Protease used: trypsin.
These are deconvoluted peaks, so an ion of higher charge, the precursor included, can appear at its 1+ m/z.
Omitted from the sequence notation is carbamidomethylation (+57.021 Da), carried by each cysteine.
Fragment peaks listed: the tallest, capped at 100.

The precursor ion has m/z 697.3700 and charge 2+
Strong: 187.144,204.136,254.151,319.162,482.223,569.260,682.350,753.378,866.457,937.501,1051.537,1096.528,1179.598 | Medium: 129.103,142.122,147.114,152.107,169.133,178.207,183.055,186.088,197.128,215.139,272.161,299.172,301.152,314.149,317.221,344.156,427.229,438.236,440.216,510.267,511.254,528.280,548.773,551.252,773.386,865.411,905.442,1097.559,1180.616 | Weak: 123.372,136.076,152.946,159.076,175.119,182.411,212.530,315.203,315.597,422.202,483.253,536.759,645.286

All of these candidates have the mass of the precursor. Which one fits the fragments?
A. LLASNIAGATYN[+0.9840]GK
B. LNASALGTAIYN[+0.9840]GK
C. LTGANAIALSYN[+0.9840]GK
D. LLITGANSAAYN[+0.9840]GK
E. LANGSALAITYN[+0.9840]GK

C
How many b and y ions match? 6 for A, 6 for B, 14 for C, 4 for D and 5 for E.

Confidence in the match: 98%
Fragment assignments: y1-H2O+ at 129.103; Y immonium at 136.076; y1+ at 147.114; int. TG at 159.076; int. AN at 186.088; a2+ at 187.144; b2-H2O+ at 197.128; y2+ at 204.136; b2+ at 215.139; b3-H2O+ at 254.151; b3+ at 272.161; int. NAI at 299.172; y3-H2O+ at 301.152; int. GANA at 314.149; y3+ at 319.162; int. TGAN at 344.156; b5-NH3+ at 440.216; y4+ at 482.223; b6-H2O+ at 510.267; b6-NH3+ at 511.254; b6+ at 528.280; y5-H2O+ at 551.252; y5+ at 569.260; y6+ at 682.350; y7+ at 753.378; y8+ at 866.457; y9+ at 937.501; y10+ at 1051.537; y12+ at 1179.598